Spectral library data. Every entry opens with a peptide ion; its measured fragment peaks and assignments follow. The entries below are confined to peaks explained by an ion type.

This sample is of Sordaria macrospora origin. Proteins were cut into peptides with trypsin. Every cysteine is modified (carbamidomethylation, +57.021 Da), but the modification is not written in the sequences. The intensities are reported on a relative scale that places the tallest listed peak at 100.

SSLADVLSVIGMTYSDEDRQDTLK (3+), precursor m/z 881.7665
187.108 7 SV internal
270.145 34 b3-H2O
282.180 9 VLS-H2O internal
286.139 7 ADV internal
288.156 13 b3
300.155 13 LAD internal
300.192 6 VLS internal
359.191 7 b4
361.243 7 y3
456.208 7 b5-H2O
474.218 11 b5
555.275 12 b6-H2O
573.285 10 b6
760.430 9 y6
1004.494 6 y8
1027.481 7 y18-NH3(2+)
1036.006 13 y18(2+)
1206.556 11 y10
1369.599 8 y11
1470.653 10 y12
1658.734 69 y14
1771.812 42 y15
1957.911 100 y17
ID confidence: 99%

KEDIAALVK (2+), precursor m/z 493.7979
72.079 28 imm(V)
84.081 100 imm(K-NH3)
86.097 17 imm(L/I)
101.108 6 a1
129.102 73 y1-H2O
130.086 27 y1-NH3
147.113 47 y1
228.169 3 y2-H2O
240.134 9 b2-H2O
241.118 4 b2-NH3
246.181 20 y2
256.166 7 IAA internal
258.144 4 b2
300.154 5 DIA internal
355.234 3 AALV internal
356.145 4 b3-NH3
359.265 8 y3
371.192 13 DIAA internal
373.172 7 b3
429.196 3 EDIA internal
430.300 6 y4
501.337 9 y5
557.295 3 b5
611.298 7 b6-NH3
614.425 8 y6
628.331 17 b6
713.416 5 a7
724.382 7 b7-NH3
729.453 27 y7
741.414 20 b7
840.484 7 b8
858.496 32 y8
ID confidence: 99%

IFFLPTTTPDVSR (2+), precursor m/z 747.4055
120.078 16 imm(F)
175.118 4 y1
233.165 18 a2
261.160 49 b2
295.143 6 FF internal
361.218 5 y3
408.226 30 b3
487.248 2 y9(2+)
573.299 6 y5
674.343 2 y6
775.387 4 y7
876.438 4 y8
955.482 6 y9-H2O
973.495 100 y9
1233.640 10 y11
ID confidence: 99%